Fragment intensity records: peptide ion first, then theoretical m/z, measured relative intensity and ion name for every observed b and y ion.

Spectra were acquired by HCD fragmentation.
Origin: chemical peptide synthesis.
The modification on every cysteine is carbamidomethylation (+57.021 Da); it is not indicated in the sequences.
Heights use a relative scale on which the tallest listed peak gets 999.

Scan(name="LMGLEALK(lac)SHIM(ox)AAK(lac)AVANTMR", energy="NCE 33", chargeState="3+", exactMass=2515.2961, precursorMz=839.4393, ions=[(175.119,419,"y1"),(245.132,512,"b2"),(302.153,999,"b3"),(407.207,75,"y3"),(415.237,76,"b4"),(521.250,175,"y4"),(592.287,377,"y5"),(615.317,73,"b6"),(691.356,378,"y6"),(751.384,358,"y13++"),(762.393,612,"y7"),(794.900,308,"y14++"),(894.958,545,"y15++"),(951.500,391,"y16++"),(962.509,382,"y8"),(987.019,795,"y17++"),(1033.546,355,"y9"),(1051.540,674,"y18++"),(1104.583,969,"y10"),(1108.082,116,"y19++"),(1136.593,805,"y20++"),(1152.608,45,"b10"),(1202.113,99,"y21++"),(1251.618,457,"y11"),(1364.703,244,"y12"),(1501.761,138,"y13"),(1588.793,175,"y14")])

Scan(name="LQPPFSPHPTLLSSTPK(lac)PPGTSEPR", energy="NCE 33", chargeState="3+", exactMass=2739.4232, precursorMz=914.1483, ions=[(175.119,81,"y1"),(242.150,240,"b2"),(272.172,291,"y2"),(339.203,27,"b3"),(372.188,75,"y7++"),(420.714,380,"y8++"),(569.299,79,"y10++"),(743.368,177,"y7"),(840.421,999,"y8"),(1040.537,81,"y9"),(1137.590,683,"y10"),(1238.638,40,"y11"),(1250.148,300,"y23++"),(1325.670,55,"y12"),(1412.702,82,"y13"),(1836.970,96,"y17")])

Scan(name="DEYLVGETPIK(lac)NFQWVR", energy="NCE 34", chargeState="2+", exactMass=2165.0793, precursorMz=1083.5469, ions=[(175.119,189,"y1"),(245.077,661,"b2"),(274.187,49,"y2"),(408.140,999,"b3"),(460.267,88,"y3"),(521.224,226,"b4"),(588.325,99,"y4"),(620.293,25,"b5"),(630.348,55,"y9++"),(735.394,58,"y5"),(849.437,158,"y6"),(1049.553,172,"y7"),(1162.637,39,"y8"),(1259.690,804,"y9"),(1360.737,330,"y10"),(1489.780,140,"y11"),(1546.801,833,"y12"),(1645.870,203,"y13")])

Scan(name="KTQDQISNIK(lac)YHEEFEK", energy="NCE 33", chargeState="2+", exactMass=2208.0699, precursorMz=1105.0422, ions=[(147.113,464,"y1"),(358.208,222,"b3"),(423.224,497,"y3"),(473.235,691,"b4"),(552.266,422,"y4"),(681.309,308,"y5"),(714.378,353,"b6"),(818.368,999,"y6"),(926.442,206,"y14++"),(981.431,509,"y7"),(1028.537,259,"b9"),(1181.547,462,"y8"),(1391.717,199,"b11"),(1495.706,443,"y11")])

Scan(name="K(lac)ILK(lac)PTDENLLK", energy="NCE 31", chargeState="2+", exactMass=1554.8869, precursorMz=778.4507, ions=[(147.113,118,"y1"),(260.197,66,"y2"),(314.207,632,"b2"),(366.200,4,"y6++"),(373.281,3,"y3"),(427.292,347,"b3"),(465.251,2,"y8++"),(487.324,58,"y4"),(565.309,61,"y9++"),(592.314,12,"b9++"),(616.366,66,"y5"),(627.408,93,"b4"),(678.393,4,"y11++"),(705.398,3,"b11++"),(724.460,3,"b5"),(731.393,33,"y6"),(929.494,999,"y8"),(1069.578,16,"b8"),(1129.610,215,"y9"),(1183.620,2,"b9"),(1242.694,268,"y10"),(1296.705,7,"b10"),(1355.778,9,"y11")])